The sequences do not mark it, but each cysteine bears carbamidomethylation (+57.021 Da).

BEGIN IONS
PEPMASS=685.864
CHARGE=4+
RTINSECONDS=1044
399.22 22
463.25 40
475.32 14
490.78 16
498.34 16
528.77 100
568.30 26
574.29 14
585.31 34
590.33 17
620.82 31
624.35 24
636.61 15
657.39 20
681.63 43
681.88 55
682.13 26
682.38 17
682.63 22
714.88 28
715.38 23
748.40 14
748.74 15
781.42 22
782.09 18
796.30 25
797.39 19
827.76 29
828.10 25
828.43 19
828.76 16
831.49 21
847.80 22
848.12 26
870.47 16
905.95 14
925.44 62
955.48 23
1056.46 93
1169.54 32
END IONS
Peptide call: AQAKVGSLDNAHHVPGGGNVKIDSQKL
Confidence in the match: 90%
PTMs: none
Formula: C117H194N38O38
Calculated mass: 2739.4416 Da
Matched intensity: 36%
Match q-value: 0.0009
Taxon: Homo sapiens
Stretches of unproven order: A1-Q2, A3-K4, G6-D9, N10-V14, P15-N19, K21-I22, S24-Q25, K26-L27
Assignments:
y4: 475.32
y5: 590.33
y7: 831.49
y22^3+: 748.74
y25^3+: 848.12
b4: 399.22
b5: 498.34
b9: 870.47
b14^2+: 714.88
b19^2+: 905.95
b20^2+: 955.48
b25^3+: 828.10
b11^2+ or b16^3+: 528.77
b7-18 or y18^3+: 624.35
p-18^4+: 681.63

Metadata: The sample comes from Homo sapiens. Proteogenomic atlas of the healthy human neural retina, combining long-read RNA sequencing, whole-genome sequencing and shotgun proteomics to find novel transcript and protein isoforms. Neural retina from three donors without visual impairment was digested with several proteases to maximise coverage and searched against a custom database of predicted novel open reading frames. The sample: material: neural retina; clinical group: healthy (no visual impairment). Protein digestion was performed with chymotrypsin. Data acquired on timsTOF Pro 2. Fragment masses are of low resolution, good to about 0.5 m/z.